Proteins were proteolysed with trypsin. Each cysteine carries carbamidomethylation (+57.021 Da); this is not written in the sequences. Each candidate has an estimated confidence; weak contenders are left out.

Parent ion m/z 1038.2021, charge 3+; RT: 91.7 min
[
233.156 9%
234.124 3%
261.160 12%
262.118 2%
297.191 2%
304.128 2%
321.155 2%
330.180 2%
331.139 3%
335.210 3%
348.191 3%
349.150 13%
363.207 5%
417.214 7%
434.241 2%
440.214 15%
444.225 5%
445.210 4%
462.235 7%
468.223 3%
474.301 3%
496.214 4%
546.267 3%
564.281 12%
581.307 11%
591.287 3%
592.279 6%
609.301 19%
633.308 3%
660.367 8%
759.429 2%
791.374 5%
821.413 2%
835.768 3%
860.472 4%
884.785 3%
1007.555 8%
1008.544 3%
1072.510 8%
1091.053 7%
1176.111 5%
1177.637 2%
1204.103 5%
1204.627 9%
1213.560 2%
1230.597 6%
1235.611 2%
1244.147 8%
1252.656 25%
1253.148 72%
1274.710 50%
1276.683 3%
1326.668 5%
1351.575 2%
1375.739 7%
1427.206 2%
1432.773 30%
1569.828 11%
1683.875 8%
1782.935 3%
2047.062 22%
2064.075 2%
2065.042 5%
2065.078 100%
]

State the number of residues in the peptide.
Peptide length = 30 residues.

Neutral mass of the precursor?
3111.584 Da, which is the difference m/z − 1.00728 multiplied by 3.

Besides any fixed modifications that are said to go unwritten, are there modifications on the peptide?
No, there is none to report.

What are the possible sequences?
LFSNFPGGLDPANVNHGTPGIFTVGELVSR
Confidence in the match: 99%

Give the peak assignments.
mz,ion
234.124,int NF-CO
261.160,b2
262.118,int NF
330.180,b3-H2O
331.139,int FSN-H2O
348.191,b3
349.150,int FSN
434.241,a4
440.214,int PGGLD
444.225,b4-H2O
445.210,b4-NH3
462.235,b4
474.301,y4
496.214,int FSNF
581.307,a5
591.287,b5-H2O
592.279,b5-NH3
609.301,b5
633.308,int PANVNH
660.367,y6
759.429,y7
860.472,y8
1007.555,y9
1177.637,y11
1204.103,y24++
1244.147,y25-NH3++
1252.656,y25++
1253.148,y25++ isotope
1274.710,y12
1375.739,y13
1432.773,y14
1569.828,y15
1683.875,y16
1782.935,y17
2047.062,y20-H2O
2065.078,y20

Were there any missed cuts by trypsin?
No.

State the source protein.
Major royal jelly protein (SMACR_08521, A0A8S8ZCS8), residues 71 to 100.